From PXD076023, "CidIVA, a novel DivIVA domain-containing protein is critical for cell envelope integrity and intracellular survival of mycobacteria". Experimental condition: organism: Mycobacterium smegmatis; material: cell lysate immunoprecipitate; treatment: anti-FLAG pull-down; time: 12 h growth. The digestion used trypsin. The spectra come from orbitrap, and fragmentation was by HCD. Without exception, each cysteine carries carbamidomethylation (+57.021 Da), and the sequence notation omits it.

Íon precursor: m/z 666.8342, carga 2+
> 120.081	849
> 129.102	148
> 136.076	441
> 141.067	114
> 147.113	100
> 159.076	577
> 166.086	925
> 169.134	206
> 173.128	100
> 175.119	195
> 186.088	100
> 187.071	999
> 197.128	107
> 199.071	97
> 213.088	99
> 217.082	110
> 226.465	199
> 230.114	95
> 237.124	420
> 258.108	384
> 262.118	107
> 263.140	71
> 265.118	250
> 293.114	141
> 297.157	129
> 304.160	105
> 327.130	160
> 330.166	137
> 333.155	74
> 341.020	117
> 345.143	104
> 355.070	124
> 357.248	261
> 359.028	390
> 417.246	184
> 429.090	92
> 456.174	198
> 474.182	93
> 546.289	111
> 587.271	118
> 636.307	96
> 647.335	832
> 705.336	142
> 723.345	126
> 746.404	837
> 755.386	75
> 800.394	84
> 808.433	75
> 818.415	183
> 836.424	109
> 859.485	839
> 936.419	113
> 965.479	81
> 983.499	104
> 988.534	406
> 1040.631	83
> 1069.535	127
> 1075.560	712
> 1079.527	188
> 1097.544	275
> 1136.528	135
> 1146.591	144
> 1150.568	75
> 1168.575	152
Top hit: DAASELVTELER
Reliability: 99%
Mods: none | Monoisotopic mass: 1331.6569 Da | Mass error: -2.3 ppm | Share of listed intensity explained: 49% | Bond coverage: 10 of 11 | Measured neutral mass: 1331.654 Da | Order not fixed by the main ion series: D1-A2
Fragment matches: 159.076 is a2 | 175.119 is y1 | 187.071 is b2 | 199.071 is internal-SE-H2O | 217.082 is internal-SE | 230.114 is a3 | 258.108 is b3 | 304.160 is y2 | 327.130 is b4-H2O | 330.166 is internal-SEL | 345.143 is b4 | 417.246 is y3 | 456.174 is b5-H2O | 474.182 is b5 | 546.289 is y4 | 587.271 is b6 | 647.335 is y5 | 746.404 is y6 | 859.485 is y7 | 988.534 is y8 | 1075.560 is y9 | 1146.591 is y10